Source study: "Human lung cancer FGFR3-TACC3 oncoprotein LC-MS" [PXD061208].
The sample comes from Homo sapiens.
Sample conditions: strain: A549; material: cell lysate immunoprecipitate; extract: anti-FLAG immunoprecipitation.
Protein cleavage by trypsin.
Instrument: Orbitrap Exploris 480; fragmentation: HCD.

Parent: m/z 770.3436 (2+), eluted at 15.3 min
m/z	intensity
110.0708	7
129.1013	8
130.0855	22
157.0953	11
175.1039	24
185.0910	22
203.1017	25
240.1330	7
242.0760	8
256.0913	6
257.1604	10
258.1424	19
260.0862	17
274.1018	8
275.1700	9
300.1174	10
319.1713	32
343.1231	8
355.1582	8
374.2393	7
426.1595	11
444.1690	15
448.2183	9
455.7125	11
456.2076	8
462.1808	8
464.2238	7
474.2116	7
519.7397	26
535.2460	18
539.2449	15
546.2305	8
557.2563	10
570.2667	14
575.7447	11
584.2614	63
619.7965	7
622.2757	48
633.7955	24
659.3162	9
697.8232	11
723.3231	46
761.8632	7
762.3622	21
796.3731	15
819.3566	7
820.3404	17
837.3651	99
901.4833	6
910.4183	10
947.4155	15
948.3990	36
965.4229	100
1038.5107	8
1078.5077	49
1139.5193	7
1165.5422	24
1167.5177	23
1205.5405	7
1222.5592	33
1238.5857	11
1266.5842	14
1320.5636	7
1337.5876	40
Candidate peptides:
* TTDGSLQNTSSEGSR (99%)
Error: -5.3 ppm; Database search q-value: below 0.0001; Protein match: Isoform 1 of Fragile X messenger ribonucleoprotein 1 (FMR1, Q06787-2); Measured neutral mass: 1538.673 Da; Order taken from the database: S11-E12, G13-R15
Ion assignments:
y3	319.1713
y5	535.2460
y6	622.2757
y7	723.3231
y8	837.3651
y9	965.4229
y10	1078.5077
y11	1165.5422
y12	1222.5592
y13	1337.5876
b2	203.1017
b5	462.1808
y8-18	819.3566
y8-17	820.3404
y9-18	947.4155
y9-17	948.3990
y9-18(2+)	474.2116
y12-17	1205.5405
y13-17	1320.5636
b2-18	185.0910
b3-18	300.1174
b5-18	444.1690
b6-18	557.2563
internal GSL-18	240.1330
internal DGS-18	242.0760
internal TDG-18	256.0913
internal GSL	258.1424
internal DGS	260.0862
internal TDG	274.1018